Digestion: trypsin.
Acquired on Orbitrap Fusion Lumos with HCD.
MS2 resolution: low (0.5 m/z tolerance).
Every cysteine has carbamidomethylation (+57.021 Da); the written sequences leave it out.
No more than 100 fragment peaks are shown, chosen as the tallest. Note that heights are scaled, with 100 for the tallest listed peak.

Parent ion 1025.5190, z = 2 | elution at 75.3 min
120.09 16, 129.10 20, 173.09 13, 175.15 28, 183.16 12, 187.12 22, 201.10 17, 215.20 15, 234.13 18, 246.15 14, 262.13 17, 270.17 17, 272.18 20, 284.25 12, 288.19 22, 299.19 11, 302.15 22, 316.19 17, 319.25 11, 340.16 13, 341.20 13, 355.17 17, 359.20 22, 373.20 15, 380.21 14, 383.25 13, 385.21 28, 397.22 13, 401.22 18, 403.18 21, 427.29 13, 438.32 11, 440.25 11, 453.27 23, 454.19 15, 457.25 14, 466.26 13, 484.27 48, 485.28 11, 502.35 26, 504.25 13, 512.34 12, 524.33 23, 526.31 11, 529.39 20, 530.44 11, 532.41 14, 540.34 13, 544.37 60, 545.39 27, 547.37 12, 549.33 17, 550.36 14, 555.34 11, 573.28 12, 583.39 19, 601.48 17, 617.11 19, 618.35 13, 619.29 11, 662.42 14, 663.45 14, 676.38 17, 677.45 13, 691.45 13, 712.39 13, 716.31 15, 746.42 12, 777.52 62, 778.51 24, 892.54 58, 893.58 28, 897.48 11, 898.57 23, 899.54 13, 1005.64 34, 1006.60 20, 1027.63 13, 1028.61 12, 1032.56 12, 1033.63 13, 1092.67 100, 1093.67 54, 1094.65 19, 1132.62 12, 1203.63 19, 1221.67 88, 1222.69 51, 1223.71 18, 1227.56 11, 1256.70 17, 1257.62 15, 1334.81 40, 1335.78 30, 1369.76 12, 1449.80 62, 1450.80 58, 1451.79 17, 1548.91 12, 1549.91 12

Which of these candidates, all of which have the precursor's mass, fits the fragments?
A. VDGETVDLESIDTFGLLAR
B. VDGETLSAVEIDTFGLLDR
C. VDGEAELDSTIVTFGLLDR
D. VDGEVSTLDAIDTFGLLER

A fits best.

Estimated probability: 99%
Interpreted peaks: immonium F = 120.09, y1 = 175.15, a2 = 187.12, b2 = 215.20, y2 = 246.15, b3 = 272.18, y3 = 359.20, a4 = 373.20, b4-H2O = 383.25, b4 = 401.22, b5-H2O = 484.27, b5-H2O isotope = 485.28, b5 = 502.35, y5-NH3 = 512.34, y5 = 529.39, a6 = 573.28, b6-H2O = 583.39, b6 = 601.48, y6 = 676.38, b7 = 716.31, y7 = 777.52, y7 isotope = 778.51, y8 = 892.54, y8 isotope = 893.58, y9 = 1005.64, y9 isotope = 1006.60, y10 = 1092.67, y10 isotope = 1093.67, y11 = 1221.67, y11 isotope = 1222.69, y12 = 1334.81, y12 isotope = 1335.78, y13 = 1449.80, y13 isotope = 1450.80, y14 = 1548.91, y14 isotope = 1549.91